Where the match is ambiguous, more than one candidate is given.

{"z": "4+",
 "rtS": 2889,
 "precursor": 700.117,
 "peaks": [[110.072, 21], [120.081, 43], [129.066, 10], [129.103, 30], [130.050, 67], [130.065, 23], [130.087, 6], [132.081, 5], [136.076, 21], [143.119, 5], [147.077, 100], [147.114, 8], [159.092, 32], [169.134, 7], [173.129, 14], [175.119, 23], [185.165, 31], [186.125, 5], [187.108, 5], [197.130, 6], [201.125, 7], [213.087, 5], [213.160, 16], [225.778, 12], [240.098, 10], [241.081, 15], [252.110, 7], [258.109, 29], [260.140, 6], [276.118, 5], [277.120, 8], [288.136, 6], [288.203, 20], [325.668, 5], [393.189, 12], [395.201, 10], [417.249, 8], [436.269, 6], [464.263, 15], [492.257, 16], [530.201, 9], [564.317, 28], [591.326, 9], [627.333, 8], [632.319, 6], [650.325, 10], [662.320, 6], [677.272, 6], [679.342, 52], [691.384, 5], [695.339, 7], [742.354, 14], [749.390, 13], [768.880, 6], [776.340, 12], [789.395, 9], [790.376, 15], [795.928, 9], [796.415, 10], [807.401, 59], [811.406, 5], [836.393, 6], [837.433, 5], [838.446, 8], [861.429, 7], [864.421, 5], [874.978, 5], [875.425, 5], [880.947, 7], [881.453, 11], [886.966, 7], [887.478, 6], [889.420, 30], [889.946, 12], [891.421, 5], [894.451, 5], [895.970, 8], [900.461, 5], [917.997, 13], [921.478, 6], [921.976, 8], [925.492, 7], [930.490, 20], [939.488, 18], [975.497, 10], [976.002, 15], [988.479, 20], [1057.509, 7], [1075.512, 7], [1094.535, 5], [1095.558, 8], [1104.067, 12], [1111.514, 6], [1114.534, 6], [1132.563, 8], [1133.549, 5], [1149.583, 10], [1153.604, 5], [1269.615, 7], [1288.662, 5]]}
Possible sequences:
#1 VPASHVSAVDSSLRPSISSIQDFEIR (very high, 99%)
Calculated mass: 2796.4406 Da
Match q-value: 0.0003
Assignments: 110.07 [imm. H] | 120.08 [imm. F] | 169.13 [a(2)] | 175.12 [y(1)] | 197.13 [b(2)] | 288.20 [y(2)] | 393.19 [PASH internal] | 395.20 [y(6)-H2O^2] | 417.25 [y(3)] | 492.26 [b(5)] | 564.32 [y(4)] | 591.33 [b(6)] | 662.32 [y(5)-NH3] | 679.34 [y(5)] | 749.39 [b(8)] | 789.40 [y(6)-H2O] | 790.38 [y(6)-NH3] | 795.93 [b(16)^2] | 807.40 [y(6)] | 837.43 [b(24)^3] | 886.97 [b(18)-H2O^2] | 895.97 [b(18)^2] | 918.00 [y(16)^2] | 930.49 [b(19)-H2O^2] | 939.49 [b(19)^2] | 975.50 [y(17)^2] | 976.00 [y(17)^2 isotope] | 1094.54 [y(9)] | 1095.56 [y(20)-NH3^2] | 1104.07 [y(20)^2] | 1153.60 [y(21)^2]
Likely interfering peptide: LVGGHYDFVSGKFETWEQ (3+, m/z 700.34): 147.08 [y(1)] | 213.16 [b(2)] | 276.12 [y(2)] | 464.26 [b(5)] | 742.35 [b(7)] | 889.42 [b(8)] | 1111.51 [y(9)]

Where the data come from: Peptides were produced with trypsin as the protease. Tandem mass spectra were obtained by HCD.